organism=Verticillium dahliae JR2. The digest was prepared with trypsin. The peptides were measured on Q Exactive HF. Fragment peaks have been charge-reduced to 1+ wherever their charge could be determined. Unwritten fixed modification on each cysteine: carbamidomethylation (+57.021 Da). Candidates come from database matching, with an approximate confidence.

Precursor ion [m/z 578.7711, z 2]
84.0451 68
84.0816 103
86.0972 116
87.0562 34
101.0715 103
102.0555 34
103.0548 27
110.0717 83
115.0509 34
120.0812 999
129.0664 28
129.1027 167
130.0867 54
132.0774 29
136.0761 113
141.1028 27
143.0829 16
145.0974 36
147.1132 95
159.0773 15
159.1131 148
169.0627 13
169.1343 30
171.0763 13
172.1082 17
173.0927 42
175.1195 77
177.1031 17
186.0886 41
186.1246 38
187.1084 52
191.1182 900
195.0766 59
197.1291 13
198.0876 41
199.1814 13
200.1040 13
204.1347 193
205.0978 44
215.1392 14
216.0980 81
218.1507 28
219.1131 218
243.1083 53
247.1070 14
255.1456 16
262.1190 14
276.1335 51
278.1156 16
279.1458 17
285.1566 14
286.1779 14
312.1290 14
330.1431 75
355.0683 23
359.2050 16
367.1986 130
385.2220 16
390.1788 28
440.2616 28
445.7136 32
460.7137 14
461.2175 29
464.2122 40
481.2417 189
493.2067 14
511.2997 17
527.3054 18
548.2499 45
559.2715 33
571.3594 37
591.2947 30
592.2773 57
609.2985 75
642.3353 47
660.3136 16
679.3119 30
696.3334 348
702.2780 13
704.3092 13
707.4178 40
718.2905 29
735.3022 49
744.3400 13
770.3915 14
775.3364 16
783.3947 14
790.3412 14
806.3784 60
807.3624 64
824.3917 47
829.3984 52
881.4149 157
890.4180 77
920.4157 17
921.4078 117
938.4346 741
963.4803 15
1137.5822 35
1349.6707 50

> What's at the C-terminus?
Residue: lysine (K).

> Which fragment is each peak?
147.1132 = y1, 204.1347 = y2, 367.1986 = y3, 481.2417 = y4, 609.2985 = y5, 696.3334 = y6, 824.3917 = y7, 881.4149 = y8, 938.4346 = y9, 219.1131 = b2, 276.1335 = b3, 461.2175 = b5, 548.2499 = b6, 129.1027 = y1-H2O, 130.0867 = y1-NH3, 186.1246 = y2-H2O, 187.1084 = y2-NH3, 464.2122 = y4-NH3, 592.2773 = y5-NH3, 679.3119 = y6-NH3, 806.3784 = y7-H2O, 807.3624 = y7-NH3, 920.4157 = y9-H2O, 921.4078 = y9-NH3, 460.7137 = y9-H2O^2, 191.1182 = a2, 115.0509 = GG internal, 177.1031 = FG-CO internal, 186.0886 = GQ internal, 198.0876 = QS-H2O internal, 205.0978 = FG internal, 216.0980 = QS internal, 243.1083 = QN internal, 262.1190 = FGG internal, 278.1156 = NY internal, 312.1290 = SQN-H2O internal, 330.1431 = SQN internal, 390.1788 = FGGQ internal, 493.2067 = SQNY internal, 84.0451 = imm(Q-NH3), 84.0816 = imm(K-NH3), 87.0562 = imm(N), 101.0715 = imm(Q), 120.0812 = imm(F), 136.0761 = imm(Y)

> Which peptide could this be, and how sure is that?
AFGGQSQNYGK
Probability correct: 99%